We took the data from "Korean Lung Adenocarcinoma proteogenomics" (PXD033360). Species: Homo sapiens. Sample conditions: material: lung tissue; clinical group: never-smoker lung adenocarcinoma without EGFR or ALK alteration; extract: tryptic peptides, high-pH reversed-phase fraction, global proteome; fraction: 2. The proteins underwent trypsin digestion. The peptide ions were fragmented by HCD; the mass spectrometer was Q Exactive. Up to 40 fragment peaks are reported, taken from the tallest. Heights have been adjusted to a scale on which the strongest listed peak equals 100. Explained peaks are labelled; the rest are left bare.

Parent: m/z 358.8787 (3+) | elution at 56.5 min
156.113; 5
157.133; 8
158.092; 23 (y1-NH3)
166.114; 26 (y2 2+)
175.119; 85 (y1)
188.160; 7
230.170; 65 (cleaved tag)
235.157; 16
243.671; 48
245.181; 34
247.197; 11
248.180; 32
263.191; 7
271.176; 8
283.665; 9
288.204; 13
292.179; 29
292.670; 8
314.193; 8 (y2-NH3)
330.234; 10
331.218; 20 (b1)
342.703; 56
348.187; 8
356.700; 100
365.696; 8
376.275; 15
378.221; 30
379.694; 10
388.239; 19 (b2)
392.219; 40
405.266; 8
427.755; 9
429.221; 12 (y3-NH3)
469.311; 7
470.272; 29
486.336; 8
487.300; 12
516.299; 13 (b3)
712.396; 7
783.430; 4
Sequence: [+229.1629]-TGQIDRR - 98%
Calculated monoisotopic mass: 1073.6144 Da; Intensity explained: 31%; Bonds covered: 5 of 6; Protein match: Intraflagellar transport protein 140 homolog (IFT140, Q96RY7); Species: Homo sapiens